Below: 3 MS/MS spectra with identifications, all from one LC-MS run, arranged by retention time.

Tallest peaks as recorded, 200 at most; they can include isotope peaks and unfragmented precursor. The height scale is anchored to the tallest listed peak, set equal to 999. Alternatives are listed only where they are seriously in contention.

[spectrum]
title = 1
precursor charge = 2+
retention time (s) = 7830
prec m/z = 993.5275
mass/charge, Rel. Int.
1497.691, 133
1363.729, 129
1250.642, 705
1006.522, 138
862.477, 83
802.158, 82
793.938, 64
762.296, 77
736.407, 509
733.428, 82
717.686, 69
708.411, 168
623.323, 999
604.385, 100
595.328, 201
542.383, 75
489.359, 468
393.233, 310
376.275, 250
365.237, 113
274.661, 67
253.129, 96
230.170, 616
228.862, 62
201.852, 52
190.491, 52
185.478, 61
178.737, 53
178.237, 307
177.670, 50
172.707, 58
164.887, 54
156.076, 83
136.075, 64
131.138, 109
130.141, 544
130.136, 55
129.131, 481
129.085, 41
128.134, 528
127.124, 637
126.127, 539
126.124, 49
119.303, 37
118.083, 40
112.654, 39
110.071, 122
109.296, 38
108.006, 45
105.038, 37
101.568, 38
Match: (tmt)-YTELPFGSEEDLK(tmt) 0.99
PTMs: a TMT 6/10/11-plex tag on the N-terminus and a TMT 6/10/11-plex tag on K13; Molecular formula: C85[13C]8H142N16[15N]2O29; Calculated mass: 1985.0399 Da; Share of listed intensity explained: 82%; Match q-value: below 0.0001; Observed mass: 1985.040 Da
Fragment annotation:
ion	m/z
reporter	126.12
reporter	126.13
reporter	127.12
reporter	128.13
reporter	129.13
reporter	130.14
reporter	130.14
reporter	131.14
imm Y	136.08
intact tag	230.17
a1+	365.24
y1+	376.28
b1+	393.23
y2+	489.36
a3+	595.33
y3+	604.39
b3+	623.32
a4+	708.41
y4+	733.43
b4+	736.41
y5+	862.48
y7+	1006.52
y9+	1250.64
y10+	1363.73
b11+	1497.69

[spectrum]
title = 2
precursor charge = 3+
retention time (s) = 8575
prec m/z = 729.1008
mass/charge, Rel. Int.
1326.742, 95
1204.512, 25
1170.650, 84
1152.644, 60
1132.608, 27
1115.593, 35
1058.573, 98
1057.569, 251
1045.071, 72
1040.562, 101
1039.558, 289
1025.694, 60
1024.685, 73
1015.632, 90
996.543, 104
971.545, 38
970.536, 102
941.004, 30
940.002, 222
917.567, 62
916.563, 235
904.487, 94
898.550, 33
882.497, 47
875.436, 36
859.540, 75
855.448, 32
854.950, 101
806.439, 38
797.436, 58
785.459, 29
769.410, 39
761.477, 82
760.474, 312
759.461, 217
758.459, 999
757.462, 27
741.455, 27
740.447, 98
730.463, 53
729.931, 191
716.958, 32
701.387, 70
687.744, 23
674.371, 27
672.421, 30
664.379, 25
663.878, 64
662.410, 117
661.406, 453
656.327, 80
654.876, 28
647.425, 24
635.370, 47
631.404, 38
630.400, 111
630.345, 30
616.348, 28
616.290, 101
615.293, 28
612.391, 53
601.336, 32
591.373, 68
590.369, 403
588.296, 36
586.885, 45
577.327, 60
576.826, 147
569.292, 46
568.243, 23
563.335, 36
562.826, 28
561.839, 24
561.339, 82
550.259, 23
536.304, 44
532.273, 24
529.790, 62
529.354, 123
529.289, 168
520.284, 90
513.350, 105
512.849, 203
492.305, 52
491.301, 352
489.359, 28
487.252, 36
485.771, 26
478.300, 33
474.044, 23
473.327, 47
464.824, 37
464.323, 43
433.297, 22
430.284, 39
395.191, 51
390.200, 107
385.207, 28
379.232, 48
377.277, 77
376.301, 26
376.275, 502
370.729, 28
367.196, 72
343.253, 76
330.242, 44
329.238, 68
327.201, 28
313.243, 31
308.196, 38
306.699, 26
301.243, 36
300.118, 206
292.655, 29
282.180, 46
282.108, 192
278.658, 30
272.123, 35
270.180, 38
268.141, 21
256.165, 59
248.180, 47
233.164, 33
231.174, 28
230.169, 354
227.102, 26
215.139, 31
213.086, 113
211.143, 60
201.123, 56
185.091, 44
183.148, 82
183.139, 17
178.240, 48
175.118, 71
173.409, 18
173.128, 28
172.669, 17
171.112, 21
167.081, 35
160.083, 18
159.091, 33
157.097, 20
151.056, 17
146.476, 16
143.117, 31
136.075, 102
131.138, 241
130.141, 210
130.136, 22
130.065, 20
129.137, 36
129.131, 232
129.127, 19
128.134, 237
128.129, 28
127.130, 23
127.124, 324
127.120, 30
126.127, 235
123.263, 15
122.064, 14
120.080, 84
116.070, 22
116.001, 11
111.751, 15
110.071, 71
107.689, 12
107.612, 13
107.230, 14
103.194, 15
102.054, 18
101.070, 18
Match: (tmt)-ISVTQPDSIVGVVAVDK(tmt) 0.99
PTMs: a TMT 6/10/11-plex tag on the N-terminus and a TMT 6/10/11-plex tag on K17; Molecular formula: C92[13C]8H171N21[15N]2O30; Calculated mass: 2184.2771 Da; Share of listed intensity explained: 63%; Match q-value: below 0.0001; Observed mass: 2184.281 Da
Fragment annotation:
ion	m/z
imm Q	101.07
reporter	126.13
reporter	127.12
reporter	127.12
reporter	127.13
reporter	128.13
reporter	128.13
reporter	129.13
reporter	129.13
reporter	129.14
reporter	130.14
reporter	130.14
reporter	131.14
internal VA-CO	143.12
internal VG	157.10
internal VA	171.11
internal VT-CO	173.13
internal PD-CO	185.09
internal VT	201.12
internal PD	213.09
intact tag	230.17
intact tag 13C	231.17
internal VGV	256.17
internal IVG	270.18
internal PDS-H2O	282.11
internal PDS	300.12
internal GVVA	327.20
b1+	343.25
y1+	376.28
y1+ 13C	377.28
internal VAVD	385.21
b2+	430.28
y2+	491.30
y2+ 13C	492.31
b3+	529.35
internal PDSIVG	569.29
y3+	590.37
y3+ 13C	591.37
b4-H2O+	612.39
b4+	630.40
b4+ 13C	631.40
y4+	661.41
y4+ 13C	662.41
a5+	730.46
b5-H2O+	740.45
b5-H2O+ 13C	741.46
b5+	758.46
b5+ 13C	759.46
y5+	760.47
y5+ 13C	761.48
y6+	859.54
y7-H2O+	898.55
y7+	916.56
y7+ 13C	917.57
b7+	970.54
b7+ 13C	971.55
y8+	1015.63
b8-H2O+	1039.56
b8-H2O+ 13C	1040.56
b8+	1057.57
b8+ 13C	1058.57
b9-H2O+	1152.64
b9+	1170.65
b11+	1326.74

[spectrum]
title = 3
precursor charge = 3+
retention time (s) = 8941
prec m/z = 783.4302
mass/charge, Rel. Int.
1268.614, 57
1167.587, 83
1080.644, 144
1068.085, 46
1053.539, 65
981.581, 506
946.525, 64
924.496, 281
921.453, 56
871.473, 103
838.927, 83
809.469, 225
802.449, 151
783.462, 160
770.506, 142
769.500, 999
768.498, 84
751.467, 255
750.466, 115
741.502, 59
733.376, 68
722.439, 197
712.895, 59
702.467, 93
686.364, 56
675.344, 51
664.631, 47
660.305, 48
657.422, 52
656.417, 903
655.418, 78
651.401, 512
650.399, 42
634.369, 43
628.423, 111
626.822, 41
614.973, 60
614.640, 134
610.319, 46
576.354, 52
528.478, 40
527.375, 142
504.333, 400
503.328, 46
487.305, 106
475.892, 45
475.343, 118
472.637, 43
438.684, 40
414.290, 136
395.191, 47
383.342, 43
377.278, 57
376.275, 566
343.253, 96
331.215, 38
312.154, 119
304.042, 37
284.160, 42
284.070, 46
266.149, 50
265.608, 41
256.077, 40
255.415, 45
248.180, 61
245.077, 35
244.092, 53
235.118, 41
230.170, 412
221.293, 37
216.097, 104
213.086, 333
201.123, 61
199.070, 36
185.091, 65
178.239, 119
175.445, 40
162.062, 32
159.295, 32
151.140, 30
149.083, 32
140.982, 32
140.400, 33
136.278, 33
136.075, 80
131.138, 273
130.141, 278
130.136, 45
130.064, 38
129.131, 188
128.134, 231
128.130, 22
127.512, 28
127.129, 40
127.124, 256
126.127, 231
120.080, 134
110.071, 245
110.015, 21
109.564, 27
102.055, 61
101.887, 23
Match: (tmt)-LALELPDVTNEDSAFQK(tmt) 0.99
PTMs: a TMT 6/10/11-plex tag on the N-terminus and a TMT 6/10/11-plex tag on K17; Molecular formula: C99[13C]8H172N22[15N]2O34; Calculated mass: 2347.2677 Da; Share of listed intensity explained: 70%; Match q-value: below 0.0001; Observed mass: 2347.269 Da
Fragment annotation:
ion	m/z
imm E	102.06
imm F	120.08
reporter	126.13
reporter	127.12
reporter	127.13
reporter	128.13
reporter	128.13
reporter	129.13
reporter	130.14
reporter	130.14
reporter	131.14
internal PD-CO	185.09
internal VT	201.12
internal PD	213.09
internal TN	216.10
intact tag	230.17
internal NE	244.09
internal ED	245.08
internal PDV	312.15
b1+	343.25
y1+	376.28
y1+ 13C	377.28
b2+	414.29
y2-NH3+	487.31
y2+	504.33
b3+	527.38
a4+	628.42
y3-NH3+	634.37
y3+	651.40
b4+	656.42
b4+ 13C	657.42
y10-H2O++	675.34
y4+	722.44
a5+	741.50
b5+	769.50
b5+ 13C	770.51
y5+	809.47
y6+	924.50
b7+	981.58
y7+	1053.54
b8+	1080.64
y8+	1167.59

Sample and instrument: Species: Felis catus. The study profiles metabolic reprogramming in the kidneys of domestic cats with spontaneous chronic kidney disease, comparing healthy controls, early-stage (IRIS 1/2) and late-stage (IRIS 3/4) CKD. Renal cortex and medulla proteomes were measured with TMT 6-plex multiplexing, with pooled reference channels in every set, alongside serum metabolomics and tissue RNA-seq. Sample conditions: material: kidney cortex. The peptides result from digestion with trypsin. The instrument in this experiment was Orbitrap Fusion Lumos.